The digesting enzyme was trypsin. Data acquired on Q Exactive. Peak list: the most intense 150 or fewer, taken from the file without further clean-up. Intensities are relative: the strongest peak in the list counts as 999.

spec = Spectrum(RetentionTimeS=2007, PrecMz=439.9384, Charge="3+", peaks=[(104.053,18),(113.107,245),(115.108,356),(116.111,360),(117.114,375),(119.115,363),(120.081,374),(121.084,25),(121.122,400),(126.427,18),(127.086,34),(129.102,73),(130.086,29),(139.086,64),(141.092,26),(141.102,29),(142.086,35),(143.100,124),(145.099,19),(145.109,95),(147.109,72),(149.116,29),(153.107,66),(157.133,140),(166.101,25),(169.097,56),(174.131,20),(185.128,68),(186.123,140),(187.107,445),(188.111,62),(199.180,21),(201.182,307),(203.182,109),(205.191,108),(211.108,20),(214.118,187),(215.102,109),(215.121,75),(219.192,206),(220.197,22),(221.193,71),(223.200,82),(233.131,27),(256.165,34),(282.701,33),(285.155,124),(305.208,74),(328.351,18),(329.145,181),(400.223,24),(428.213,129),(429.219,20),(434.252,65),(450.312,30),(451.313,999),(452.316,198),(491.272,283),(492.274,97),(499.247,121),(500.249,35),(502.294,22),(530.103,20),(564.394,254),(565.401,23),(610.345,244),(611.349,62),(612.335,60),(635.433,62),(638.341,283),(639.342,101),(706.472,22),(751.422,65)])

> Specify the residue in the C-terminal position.
That is lysine (K).

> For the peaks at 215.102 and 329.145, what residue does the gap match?
A gap of 114.043 fits asparagine (N), residue mass 114.043.

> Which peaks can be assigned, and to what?
y1 at 451.313, y2 at 564.394, y2++ at 282.701, y3 at 635.433, y4 at 706.472, b2 at 215.102, b3 at 329.145, b4 at 428.213, b5 at 499.247, b6 at 612.335, a2 at 187.107, internal AI-CO at 157.133, internal AI at 185.128, internal VN-CO at 186.123, internal VN at 214.118, internal AIA at 256.165, internal NVA at 285.155, tag ion at 305.208, reporter ion at 113.107, reporter ion at 115.108, reporter ion at 116.111, reporter ion at 117.114, reporter ion at 119.115, reporter ion at 121.122, a2 13C at 188.111, b4 13C at 429.219, y1 13C at 452.316, b5 13C at 500.249, y2 13C at 565.401

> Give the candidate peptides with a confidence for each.
1. DVNVAIAAIK[iTRAQ8plex] - firm

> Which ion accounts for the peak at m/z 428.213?
You are looking at b4 at m/z 428.213, which corresponds to the first 4 residues (DVNV), charge 1+.

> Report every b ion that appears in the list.
b2, b3, b4, b5 and b6.

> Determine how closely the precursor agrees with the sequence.
The error is -2.8 ppm relative to the theoretical m/z of 439.9396.